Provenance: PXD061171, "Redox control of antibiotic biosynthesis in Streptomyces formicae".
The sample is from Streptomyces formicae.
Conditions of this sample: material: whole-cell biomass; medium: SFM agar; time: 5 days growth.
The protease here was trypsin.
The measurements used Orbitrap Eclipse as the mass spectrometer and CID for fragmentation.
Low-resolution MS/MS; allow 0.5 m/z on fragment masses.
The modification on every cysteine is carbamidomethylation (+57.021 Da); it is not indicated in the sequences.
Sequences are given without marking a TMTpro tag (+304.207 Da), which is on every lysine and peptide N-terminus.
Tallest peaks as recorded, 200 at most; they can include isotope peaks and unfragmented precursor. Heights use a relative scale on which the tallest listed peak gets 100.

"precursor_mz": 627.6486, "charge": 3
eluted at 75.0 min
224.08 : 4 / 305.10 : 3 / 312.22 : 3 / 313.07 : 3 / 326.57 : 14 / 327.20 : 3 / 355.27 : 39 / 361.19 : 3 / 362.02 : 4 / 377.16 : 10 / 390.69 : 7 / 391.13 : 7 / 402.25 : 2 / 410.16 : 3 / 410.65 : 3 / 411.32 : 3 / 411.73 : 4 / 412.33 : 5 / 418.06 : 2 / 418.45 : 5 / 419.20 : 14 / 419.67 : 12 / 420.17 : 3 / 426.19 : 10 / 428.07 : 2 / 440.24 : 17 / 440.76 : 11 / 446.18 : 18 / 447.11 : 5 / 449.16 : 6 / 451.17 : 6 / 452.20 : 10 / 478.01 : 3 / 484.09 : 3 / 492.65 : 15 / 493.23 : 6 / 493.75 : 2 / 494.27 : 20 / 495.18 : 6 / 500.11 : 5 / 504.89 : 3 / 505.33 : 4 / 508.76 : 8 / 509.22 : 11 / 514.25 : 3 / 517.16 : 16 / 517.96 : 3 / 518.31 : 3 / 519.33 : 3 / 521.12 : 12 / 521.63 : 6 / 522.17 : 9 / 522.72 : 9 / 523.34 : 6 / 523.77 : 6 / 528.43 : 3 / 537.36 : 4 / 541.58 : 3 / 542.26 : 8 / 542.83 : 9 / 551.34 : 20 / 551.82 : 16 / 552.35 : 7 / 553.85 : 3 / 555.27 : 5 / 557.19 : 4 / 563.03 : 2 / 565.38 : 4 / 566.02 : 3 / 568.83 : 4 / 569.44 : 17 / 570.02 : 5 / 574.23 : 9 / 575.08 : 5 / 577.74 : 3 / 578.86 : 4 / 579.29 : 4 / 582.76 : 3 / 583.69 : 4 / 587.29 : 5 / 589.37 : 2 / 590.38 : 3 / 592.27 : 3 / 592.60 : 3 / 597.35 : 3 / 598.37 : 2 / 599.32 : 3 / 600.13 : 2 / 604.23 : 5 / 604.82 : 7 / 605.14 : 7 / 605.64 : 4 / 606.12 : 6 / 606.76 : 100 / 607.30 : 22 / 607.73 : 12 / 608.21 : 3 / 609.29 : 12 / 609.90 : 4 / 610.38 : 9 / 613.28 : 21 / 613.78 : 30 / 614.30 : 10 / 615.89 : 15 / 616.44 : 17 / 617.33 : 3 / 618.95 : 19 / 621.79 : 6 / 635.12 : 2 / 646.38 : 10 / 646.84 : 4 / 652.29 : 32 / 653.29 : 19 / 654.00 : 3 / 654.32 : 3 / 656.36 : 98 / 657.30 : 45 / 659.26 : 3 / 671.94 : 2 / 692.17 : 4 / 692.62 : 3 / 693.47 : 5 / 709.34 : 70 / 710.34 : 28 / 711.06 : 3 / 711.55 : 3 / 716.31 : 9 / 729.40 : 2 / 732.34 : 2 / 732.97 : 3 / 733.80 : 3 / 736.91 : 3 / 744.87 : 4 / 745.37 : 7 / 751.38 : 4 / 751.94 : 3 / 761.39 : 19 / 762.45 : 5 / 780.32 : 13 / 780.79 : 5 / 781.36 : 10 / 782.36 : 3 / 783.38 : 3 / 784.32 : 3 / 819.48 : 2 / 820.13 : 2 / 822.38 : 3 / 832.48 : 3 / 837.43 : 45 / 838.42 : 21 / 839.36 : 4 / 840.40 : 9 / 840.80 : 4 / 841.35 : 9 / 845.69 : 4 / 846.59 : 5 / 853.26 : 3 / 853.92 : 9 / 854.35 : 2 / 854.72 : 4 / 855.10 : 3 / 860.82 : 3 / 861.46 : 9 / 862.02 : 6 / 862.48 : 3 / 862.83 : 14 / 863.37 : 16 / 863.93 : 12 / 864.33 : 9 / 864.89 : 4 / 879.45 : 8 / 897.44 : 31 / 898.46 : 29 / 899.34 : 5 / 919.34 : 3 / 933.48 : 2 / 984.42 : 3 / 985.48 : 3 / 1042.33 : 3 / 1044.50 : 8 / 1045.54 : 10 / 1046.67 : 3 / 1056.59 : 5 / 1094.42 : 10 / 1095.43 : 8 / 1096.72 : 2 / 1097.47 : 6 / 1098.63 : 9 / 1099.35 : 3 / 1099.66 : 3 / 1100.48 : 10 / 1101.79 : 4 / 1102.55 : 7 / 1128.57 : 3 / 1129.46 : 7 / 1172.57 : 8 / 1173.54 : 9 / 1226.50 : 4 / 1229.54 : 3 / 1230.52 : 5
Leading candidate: FGFPSGFGAGPENHR (firm, 99%)
PTMs: only the fixed ones; Formula: C80[13C]7H122N22[15N]2O23; Monoisotopic mass: 1879.9290 Da; Mass error: -2.7 ppm; Cleavages seen: 14 of 14; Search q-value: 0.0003; Source protein: Putative esterase (KY5_7982, A0A291QMC3); Taxon: Streptomyces formicae
Peak identities:
- 312.22: y2
- 355.27: y6 2+
- 377.16: y11 3+ or b4 2+
- 419.20: y8 2+
- 426.19: y3
- 452.20: b1
- 492.65: y9 2+
- 509.22: b2
- 521.12: y10 2+
- 522.72: b7 2+
- 551.34: b8 2+
- 555.27: y4
- 606.76: b10-H2O 2+
- 613.78: y12 2+
- 652.29: y5
- 656.36: b3
- 657.30: b3 isotope
- 709.34: y6
- 710.34: y6 isotope
- 780.32: y7
- 837.43: y8
- 838.42: y8 isotope
- 840.40: b5
- 853.92: b14 2+
- 897.44: b6
- 984.42: y9
- 1044.50: b7
- 1128.57: y11
- 1172.57: b9